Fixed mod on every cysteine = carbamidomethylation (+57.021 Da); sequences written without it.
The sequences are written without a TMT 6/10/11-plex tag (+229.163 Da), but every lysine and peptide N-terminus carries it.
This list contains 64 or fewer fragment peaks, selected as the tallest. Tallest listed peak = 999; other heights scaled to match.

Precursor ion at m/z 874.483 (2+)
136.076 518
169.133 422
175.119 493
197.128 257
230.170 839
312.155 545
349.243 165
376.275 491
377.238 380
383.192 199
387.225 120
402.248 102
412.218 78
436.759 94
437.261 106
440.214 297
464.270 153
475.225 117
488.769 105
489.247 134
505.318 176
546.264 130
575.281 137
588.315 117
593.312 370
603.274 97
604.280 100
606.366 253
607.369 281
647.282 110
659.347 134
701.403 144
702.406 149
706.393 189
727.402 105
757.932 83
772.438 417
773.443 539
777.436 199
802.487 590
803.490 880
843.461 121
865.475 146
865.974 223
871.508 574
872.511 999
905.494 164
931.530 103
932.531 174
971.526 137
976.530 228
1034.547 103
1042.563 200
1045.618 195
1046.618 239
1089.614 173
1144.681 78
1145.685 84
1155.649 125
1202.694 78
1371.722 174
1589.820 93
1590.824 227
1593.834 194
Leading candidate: FSELAQAILAGNER, probability 0.99
PTMs: only the fixed ones
Intensity explained: 34%
Observed mass: 1746.951 Da
Marked peaks:
mz,ion
230.170,cleaved tag
175.119,y1
772.438,y7
377.238,b1
593.312,b3
976.530,b7
865.974,precursor-NH3^2+
1042.563,y10
777.436,b5
706.393,b4
1371.722,y13
1089.614,b8
349.243,a1
905.494,b6
464.270,b2
865.475,precursor-H2O^2+
971.526,y9
659.347,y6
546.264,y5
1155.649,y11
843.461,y8
475.225,y4
1202.694,b9

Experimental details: The sample was obtained from Oceanidesulfovibrio marinus. A sulfate-reducing bacterium isolated from deep-sea cold seep sediment was grown in sulfate-reducing medium with different added sulfur sources (sulfate, thiosulfate, sulfite, sulfide) or incubated in situ at a cold seep versus the laboratory, and its proteome was compared by TMT-labelled quantitative proteomics. The runs are high-pH reverse-phase fractions of a pooled TMT-labelled peptide mixture. Conditions of this sample: run type: fraction series; strain: CS1; material: cells. Proteolysis: trypsin. Tandem mass spectra were obtained on Q Exactive Plus by means of HCD fragmentation.